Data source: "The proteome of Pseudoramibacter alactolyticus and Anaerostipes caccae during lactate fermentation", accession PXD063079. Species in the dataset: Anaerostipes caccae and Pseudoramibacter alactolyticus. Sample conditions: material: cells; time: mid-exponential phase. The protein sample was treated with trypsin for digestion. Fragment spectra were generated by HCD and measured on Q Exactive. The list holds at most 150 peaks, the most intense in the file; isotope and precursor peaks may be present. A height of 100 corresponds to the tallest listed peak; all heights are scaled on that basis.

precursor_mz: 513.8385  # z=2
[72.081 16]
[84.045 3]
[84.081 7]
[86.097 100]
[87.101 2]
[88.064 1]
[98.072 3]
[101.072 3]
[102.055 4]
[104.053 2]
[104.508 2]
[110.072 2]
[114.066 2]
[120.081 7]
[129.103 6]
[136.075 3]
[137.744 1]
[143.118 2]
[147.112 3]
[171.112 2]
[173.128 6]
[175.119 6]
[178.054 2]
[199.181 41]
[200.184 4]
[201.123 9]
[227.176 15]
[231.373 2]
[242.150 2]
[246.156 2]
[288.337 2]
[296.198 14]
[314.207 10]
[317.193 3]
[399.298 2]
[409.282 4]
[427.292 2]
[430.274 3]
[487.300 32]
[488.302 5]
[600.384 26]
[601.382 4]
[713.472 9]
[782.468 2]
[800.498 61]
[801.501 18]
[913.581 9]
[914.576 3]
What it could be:
#1 ILSLLGLAAR: 99%
PTMs: none
Chemical formula: C47H87N13O12
Share of listed intensity explained: 84%
Backbone bonds with an ion: 9 of 9
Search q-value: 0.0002
Order not fixed by the main ion series: none
Peak annotations:
86.097	immonium L/I
87.101	immonium L/I 13C
143.118	internal-LG-CO
171.112	internal-LG
173.128	internal-LS-CO
175.119	y1
199.181	a2
200.184	a2 13C
201.123	internal-LS
227.176	b2
242.150	internal-GLA
246.156	y2
296.198	b3-H2O
314.207	b3
317.193	y3
399.298	a4
409.282	b4-H2O
427.292	b4
430.274	y4
487.300	y5
488.302	y5 13C
600.384	y6
601.382	y6 13C
713.472	y7
800.498	y8
801.501	y8 13C
913.581	y9